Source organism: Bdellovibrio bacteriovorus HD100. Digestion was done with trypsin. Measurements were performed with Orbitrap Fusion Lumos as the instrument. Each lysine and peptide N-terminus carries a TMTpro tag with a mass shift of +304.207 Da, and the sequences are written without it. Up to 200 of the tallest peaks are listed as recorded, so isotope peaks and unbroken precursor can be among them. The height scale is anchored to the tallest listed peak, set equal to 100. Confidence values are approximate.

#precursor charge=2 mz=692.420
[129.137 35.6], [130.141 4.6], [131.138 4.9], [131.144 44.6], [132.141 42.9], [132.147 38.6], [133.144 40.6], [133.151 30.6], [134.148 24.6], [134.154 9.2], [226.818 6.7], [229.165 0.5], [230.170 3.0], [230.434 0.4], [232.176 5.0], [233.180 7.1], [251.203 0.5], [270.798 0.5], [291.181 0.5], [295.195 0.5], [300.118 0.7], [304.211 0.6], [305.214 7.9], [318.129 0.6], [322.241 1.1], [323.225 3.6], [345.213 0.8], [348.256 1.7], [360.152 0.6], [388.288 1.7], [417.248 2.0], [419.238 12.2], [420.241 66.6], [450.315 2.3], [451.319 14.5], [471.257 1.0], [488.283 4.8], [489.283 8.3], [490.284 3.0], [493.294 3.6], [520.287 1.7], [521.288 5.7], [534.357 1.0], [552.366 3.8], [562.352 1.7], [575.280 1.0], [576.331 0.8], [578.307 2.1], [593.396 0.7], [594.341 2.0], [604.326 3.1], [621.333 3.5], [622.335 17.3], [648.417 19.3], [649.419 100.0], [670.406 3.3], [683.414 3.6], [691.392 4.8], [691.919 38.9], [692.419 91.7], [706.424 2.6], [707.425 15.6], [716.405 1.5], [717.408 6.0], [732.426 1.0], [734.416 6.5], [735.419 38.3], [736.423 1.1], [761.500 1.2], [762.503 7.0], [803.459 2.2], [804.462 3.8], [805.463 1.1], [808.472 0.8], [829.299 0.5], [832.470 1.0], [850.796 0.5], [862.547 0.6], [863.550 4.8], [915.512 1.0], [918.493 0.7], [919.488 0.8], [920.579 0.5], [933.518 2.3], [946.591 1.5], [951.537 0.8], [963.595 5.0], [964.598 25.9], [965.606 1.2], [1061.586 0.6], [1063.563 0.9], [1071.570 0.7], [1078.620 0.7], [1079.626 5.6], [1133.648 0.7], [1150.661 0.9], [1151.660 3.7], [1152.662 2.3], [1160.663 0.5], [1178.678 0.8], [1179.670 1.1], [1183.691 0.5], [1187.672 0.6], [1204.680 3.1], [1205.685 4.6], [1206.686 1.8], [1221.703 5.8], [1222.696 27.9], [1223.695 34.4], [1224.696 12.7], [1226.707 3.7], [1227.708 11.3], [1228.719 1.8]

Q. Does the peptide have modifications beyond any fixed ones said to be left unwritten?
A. No, none.

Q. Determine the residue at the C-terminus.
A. Lysine, i.e. K.

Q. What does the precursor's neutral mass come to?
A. Evaluating 2 × (m/z − 1.00728) gives 1382.825 Da.

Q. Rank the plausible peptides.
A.
* SETLPTK 0.98

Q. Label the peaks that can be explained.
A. 451.319 y1 | 552.366 y2 | 649.419 y3 | 762.503 y4 | 863.550 y5 | 521.288 b2 | 622.335 b3 | 735.419 b4 | 832.470 b5 | 933.518 b6 | 534.357 y2-18 | 488.283 y6-17^2 | 604.326 b3-18 | 717.408 b4-18 | 915.512 b6-18 | 493.294 a2 | 594.341 a3 | 707.425 a4 | 683.414 prec-18^2 | 692.419 prec^2 | 305.214 tag ion | 129.137 reporter ion | 130.141 reporter ion | 131.138 reporter ion | 131.144 reporter ion | 132.141 reporter ion | 132.147 reporter ion | 133.144 reporter ion | 133.151 reporter ion | 134.148 reporter ion | 134.154 reporter ion | 736.423 b4 isotope